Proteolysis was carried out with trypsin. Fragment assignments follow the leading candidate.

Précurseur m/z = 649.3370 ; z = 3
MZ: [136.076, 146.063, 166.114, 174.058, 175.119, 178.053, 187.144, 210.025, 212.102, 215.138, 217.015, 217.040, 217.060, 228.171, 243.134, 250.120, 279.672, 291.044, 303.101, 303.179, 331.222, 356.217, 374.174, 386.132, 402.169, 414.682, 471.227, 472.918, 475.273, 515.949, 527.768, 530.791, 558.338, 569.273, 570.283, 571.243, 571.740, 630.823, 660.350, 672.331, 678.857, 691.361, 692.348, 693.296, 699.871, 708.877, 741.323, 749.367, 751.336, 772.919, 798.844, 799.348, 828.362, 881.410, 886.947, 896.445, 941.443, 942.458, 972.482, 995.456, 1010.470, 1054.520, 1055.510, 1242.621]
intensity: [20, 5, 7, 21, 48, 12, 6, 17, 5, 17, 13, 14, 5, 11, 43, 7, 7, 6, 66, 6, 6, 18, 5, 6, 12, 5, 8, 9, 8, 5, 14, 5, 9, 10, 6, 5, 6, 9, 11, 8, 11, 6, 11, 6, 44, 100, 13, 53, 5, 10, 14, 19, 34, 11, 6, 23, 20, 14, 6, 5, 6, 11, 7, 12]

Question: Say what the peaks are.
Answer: [(175.119, "y_1 +R"), (331.222, "y_2 +R"), (166.114, "y_2(2+)"), (475.273, "y_4 +SG"), (660.350, "y_12(2+)"), (708.877, "y_13(2+) +P"), (772.919, "y_14(2+) +K"), (174.058, "b_1 +(+42.01)-M"), (303.101, "b_2 +E"), (402.169, "b_3 +V"), (678.857, "b_12(2+)"), (699.871, "y_13-H2O(2+)"), (1242.621, "b_11-NH3"), (146.063, "a_1"), (374.174, "a_3")]

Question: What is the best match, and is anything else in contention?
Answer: (+42.01)-MEVKPPPGRPQPDSGRR (very high, 99%)
Another precursor seems to contribute: LEILSGDHEQR, 2+, precursor 648.83. Ions: b_2 243.134, y_2 303.179, b_3 356.217, y_6 741.323, y_7 828.362, y_8 941.443, y_9 1054.520